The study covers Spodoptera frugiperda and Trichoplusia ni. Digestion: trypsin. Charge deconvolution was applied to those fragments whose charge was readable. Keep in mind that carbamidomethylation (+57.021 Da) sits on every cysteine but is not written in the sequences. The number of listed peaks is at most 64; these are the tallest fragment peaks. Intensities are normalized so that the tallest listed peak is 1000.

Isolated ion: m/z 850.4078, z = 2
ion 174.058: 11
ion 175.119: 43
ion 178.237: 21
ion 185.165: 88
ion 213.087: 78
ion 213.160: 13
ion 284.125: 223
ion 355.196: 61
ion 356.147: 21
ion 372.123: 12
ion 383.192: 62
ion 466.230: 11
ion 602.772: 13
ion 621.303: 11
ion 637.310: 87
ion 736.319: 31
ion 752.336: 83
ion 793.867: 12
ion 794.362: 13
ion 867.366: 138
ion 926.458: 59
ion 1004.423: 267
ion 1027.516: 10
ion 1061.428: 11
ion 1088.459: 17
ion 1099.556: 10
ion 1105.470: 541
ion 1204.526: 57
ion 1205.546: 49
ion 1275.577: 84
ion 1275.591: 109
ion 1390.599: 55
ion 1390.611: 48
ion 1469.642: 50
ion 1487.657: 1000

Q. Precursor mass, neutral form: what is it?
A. 1698.801 Da [(m/z − 1.00728) × 2].

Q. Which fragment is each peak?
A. y1 175.119; y4 637.310; y5 752.336; y6 867.366; y7 1004.423; y8 1105.470; y9^2 602.772; y10 1275.577; y11 1390.599; y12 1487.657; y13^2 793.867; b2 213.160; y12-18 1469.642; a2 185.165; int(PD) 213.087; int(PDA) 284.125; int(VPDA) 383.192; int(PDAVTH) 621.303; y13^2+i 794.362

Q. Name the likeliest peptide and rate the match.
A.
  LVPDAVTHDDFWER (confidence 0.99)

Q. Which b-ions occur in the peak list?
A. b2.

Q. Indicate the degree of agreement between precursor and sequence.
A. The m/z calculates to 850.4074, so the error is +0.5 ppm.